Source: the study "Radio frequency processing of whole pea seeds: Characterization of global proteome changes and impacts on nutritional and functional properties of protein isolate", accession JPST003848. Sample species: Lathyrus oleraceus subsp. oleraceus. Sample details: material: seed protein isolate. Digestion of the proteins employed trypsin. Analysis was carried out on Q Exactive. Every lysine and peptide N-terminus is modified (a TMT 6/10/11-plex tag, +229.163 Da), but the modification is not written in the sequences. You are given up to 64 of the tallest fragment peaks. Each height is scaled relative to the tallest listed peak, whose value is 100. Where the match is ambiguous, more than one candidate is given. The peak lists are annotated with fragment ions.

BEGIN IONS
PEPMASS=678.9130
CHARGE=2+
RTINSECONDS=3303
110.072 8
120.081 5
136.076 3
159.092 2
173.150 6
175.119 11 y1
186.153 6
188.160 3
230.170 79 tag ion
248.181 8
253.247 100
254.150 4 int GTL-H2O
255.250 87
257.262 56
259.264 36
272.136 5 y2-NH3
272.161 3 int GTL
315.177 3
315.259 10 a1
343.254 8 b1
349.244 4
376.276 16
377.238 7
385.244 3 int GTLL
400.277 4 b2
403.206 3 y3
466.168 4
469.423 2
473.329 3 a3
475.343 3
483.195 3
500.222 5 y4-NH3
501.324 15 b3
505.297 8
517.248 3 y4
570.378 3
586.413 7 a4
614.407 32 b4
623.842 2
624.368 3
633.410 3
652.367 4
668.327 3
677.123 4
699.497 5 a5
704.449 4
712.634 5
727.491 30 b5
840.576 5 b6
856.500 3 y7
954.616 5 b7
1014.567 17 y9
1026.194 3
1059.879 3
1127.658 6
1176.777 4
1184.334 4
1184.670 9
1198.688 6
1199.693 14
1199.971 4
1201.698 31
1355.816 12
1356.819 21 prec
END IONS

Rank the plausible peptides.
LGTLLINNNR
Confidence in the match: confident